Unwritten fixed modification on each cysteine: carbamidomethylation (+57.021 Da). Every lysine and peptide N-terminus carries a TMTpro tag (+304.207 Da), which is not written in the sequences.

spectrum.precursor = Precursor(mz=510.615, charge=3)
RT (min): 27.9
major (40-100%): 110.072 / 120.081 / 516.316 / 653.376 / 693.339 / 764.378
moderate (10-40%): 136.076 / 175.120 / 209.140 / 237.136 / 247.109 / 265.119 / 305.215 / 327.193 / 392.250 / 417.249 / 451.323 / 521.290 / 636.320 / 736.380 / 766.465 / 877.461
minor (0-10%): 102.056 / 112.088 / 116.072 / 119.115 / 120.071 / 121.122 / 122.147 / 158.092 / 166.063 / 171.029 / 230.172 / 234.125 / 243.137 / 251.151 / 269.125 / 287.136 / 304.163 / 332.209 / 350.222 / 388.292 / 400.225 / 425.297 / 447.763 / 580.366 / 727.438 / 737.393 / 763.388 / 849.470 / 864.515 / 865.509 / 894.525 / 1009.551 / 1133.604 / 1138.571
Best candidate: SEDGALHVIER (99%)
Chemical formula: C59[13C]7H109N17[15N]2O22; Calculated monoisotopic mass: 1528.8170 Da; Matched intensity: 73%; Source protein: SEC14-like protein 1 (Sec14l1, A8Y5H7); Observed mass: 1528.823 Da; Residues the ladder does not order: none
Fragment assignments: 175.120 = y1 | 304.163 = y2 | 417.249 = y3 | 516.316 = y4 | 653.376 = y5 | 327.193 = y5^2 | 766.465 = y6 | 894.525 = y8 | 447.763 = y8^2 | 1009.551 = y9 | 392.250 = b1 | 521.290 = b2 | 636.320 = b3 | 693.339 = b4 | 764.378 = b5 | 877.461 = b6 | 158.092 = y1-NH3 | 287.136 = y2-NH3 | 400.225 = y3-NH3 | 736.380 = a5 | 849.470 = a6 | 209.140 = internal HV-CO | 237.136 = internal HV | 243.137 = internal IE | 251.151 = internal LH | 350.222 = internal LHV | 102.056 = imm E | 110.072 = imm H | 112.088 = imm R-NH3 | 305.215 = intact tag

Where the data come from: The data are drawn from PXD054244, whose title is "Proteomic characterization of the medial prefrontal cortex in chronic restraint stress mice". This one is from Mus musculus. The sample: material: medial prefrontal cortex. Digest: trypsin. Mass spectrometer used: Orbitrap Fusion Lumos.